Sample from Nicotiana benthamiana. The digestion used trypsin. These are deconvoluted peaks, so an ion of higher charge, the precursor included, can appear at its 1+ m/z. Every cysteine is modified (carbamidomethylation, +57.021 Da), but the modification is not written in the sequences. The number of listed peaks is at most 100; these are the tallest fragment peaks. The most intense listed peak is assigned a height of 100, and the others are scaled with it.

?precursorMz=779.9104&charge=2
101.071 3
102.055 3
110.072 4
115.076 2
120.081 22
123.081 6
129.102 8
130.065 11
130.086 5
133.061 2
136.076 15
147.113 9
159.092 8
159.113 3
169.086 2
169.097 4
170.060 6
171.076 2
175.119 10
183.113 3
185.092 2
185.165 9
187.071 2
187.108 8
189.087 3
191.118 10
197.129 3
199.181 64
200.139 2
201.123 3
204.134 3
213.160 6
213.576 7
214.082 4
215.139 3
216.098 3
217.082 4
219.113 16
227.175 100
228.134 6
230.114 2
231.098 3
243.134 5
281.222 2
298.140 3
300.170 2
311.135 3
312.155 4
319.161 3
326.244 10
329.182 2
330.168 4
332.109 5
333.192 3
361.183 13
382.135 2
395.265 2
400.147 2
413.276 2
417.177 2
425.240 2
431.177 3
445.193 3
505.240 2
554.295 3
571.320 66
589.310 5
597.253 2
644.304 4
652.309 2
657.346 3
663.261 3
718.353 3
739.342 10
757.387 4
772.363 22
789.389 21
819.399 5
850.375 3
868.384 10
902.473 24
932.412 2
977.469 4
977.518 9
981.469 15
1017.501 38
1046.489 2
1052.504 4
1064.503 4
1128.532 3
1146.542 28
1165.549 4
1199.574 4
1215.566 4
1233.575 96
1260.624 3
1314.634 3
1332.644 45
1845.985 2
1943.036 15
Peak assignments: y1 = 175.119, y3 = 361.183, y5 = 571.320, y6 = 789.389, y7 = 902.473, y8 = 1017.501, y9 = 1146.542, y10 = 1233.575, y11 = 1332.644, b2 = 227.175, b3 = 326.244, b4 = 413.276, b6 = 657.346, y5-NH3 = 554.295, y6-NH3 = 772.363, y9-H2O = 1128.532, y10-H2O = 1215.566, y11-H2O = 1314.634, b4-H2O = 395.265, a2 = 199.181, VS-CO internal = 159.113, VS-H2O internal = 169.097, LV-CO internal = 185.165, GE internal = 187.071, VS internal = 187.108, SE-CO internal = 189.087, LV internal = 213.160, SE internal = 217.082, SED internal = 332.109, VSED internal = 431.177, SEDL internal = 445.193, immonium E = 102.055, immonium W = 159.092
First choice: LLVSEDLW(diox)PLGER
Confidence: 0.90
Chemical formula: C70H111N17O23
Theoretical neutral mass: 1557.8039 Da
Precursor error: +1.5 ppm
Share of listed intensity explained: 65%
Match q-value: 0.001
Residues whose order the peaks leave open: P9-L10, G11-E12